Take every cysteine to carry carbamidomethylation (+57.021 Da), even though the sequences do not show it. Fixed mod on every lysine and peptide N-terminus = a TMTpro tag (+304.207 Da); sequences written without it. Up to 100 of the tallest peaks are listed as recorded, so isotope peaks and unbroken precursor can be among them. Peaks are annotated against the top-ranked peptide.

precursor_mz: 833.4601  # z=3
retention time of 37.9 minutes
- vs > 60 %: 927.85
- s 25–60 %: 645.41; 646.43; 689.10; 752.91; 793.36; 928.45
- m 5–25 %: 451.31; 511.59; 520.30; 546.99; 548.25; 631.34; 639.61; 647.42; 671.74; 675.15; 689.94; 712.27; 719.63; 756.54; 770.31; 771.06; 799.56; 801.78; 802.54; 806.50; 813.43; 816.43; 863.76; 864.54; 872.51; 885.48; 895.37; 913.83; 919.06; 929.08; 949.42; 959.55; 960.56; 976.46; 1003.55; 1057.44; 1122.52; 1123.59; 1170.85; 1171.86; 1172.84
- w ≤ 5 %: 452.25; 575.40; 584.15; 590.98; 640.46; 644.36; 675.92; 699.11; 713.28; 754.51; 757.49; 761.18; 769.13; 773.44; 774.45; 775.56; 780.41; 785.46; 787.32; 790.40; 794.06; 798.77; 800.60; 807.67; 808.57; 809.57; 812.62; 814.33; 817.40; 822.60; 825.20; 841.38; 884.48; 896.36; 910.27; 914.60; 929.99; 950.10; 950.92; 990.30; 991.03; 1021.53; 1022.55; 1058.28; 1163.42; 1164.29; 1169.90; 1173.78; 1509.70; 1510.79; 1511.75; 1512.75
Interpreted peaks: 927.85 b(15)^2, 645.41 y(3), 689.10 b(11)^2, 646.43 y(3)+i, 1003.55 b(7)-18, 863.76 b(14)^2, 639.61 b(10)^2, 451.31 y(1), 548.25 y(2), 756.54 y(4)-17, 959.55 y(6), 770.31 b(12)^2, 1122.52 y(7), 813.43 b(5), 520.30 b(2), 757.49 y(4)-17+i, 773.44 y(4), 452.25 y(1)+i, 814.33 b(5)+i, 1021.53 b(7)
Proposed sequence: SQPPVAHAGQVYGEQPPK
Confidence: confident
Modifications: only the fixed ones | Chemical formula: C100[13C]14H178N26[15N]4O32 | Calculated mass: 2497.3575 Da | Share of listed intensity explained: 40% | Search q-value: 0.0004 | From protein: Caskin-1 (CASKIN1, Q8WXD9) | Residues: 446-463 | Organism: Homo sapiens | Stretches of unproven order: S1-Q2, P3-V5, A6-H7, A8-Q10, G13-E14

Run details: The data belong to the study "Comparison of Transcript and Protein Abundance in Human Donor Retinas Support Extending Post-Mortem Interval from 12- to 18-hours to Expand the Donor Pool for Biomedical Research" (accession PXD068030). Organism of origin: Homo sapiens. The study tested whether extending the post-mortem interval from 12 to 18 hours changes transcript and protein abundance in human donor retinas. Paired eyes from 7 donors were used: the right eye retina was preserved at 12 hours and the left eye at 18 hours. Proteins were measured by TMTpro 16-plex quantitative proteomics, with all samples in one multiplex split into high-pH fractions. Conditions of this sample: material: retina (macular punch inferior to fovea); mixed in multiplex: post-mortem interval 12 h and 18 h, 7 donors; fraction: high pH fraction 24% acetonitrile. Enzymatic digestion was performed using trypsin. Acquisition: CID on Orbitrap Eclipse. Fragments were measured at unit resolution, so match them within 0.5 m/z.